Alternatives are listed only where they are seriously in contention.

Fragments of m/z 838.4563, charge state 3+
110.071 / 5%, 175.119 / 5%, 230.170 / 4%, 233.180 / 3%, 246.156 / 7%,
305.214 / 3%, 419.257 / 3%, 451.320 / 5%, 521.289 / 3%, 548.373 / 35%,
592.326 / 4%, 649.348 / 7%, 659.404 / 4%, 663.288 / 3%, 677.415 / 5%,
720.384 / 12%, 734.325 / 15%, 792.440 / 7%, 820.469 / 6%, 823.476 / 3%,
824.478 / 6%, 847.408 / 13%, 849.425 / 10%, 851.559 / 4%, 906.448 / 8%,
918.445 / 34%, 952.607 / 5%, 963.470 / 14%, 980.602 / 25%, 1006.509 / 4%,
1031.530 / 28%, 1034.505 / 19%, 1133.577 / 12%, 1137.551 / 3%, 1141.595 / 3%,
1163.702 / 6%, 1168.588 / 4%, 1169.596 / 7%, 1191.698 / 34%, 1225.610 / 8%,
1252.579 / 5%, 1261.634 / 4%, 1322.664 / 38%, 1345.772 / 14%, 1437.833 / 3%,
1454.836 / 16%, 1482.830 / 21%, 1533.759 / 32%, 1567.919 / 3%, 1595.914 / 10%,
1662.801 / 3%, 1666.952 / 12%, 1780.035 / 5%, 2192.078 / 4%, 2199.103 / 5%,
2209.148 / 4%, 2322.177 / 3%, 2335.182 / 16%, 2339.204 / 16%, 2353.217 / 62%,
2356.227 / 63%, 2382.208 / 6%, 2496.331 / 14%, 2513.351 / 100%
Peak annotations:
110.071	immonium H
175.119	y1
246.156	y2
305.214	whole tag
419.257	b1
659.404	internal K(+304.21)EP
663.288	y5
734.325	y6
847.408	y7
851.559	b2
918.445	y8
952.607	a3
980.602	b3
1031.530	y9
1163.702	a5
1168.588	y10
1191.698	b5
1225.610	y11
1322.664	y12
1345.772	b7
1454.836	a8
1482.830	b8
1533.759	y14
1567.919	a9
1595.914	b9
1662.801	y15
1666.952	b10
1780.035	b11
2513.351	parent
Candidates:
1. (+304.21)-NK(+304.21)EPNPGHLAIAQC(+57.02)EAR (prob. 99%)
Modified residues: a TMTpro tag on the N-terminus, a TMTpro tag on K2 and carbamidomethylation on C14 | Elemental formula: C95[13C]14H179N29[15N]4O32S | Theoretical neutral mass: 2512.3466 Da | Precursor error: +0.2 ppm | Explained intensity: 55% | Backbone bonds with an ion: 13 of 16 | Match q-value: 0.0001 | Precursor neutral mass: 2512.347 Da | Order not shown by the fragments: P4-N5, Q13-E15

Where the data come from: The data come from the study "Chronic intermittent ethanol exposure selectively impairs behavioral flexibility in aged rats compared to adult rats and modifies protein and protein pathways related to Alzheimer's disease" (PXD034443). The sample was obtained from Rattus norvegicus. Experimental condition: material: hippocampus; time: aged (70 weeks old at start); tmt mix: ethanol gavage and water gavage rats; fraction: 3. Proteins were proteolysed with trypsin. Instrument = Q Exactive HF.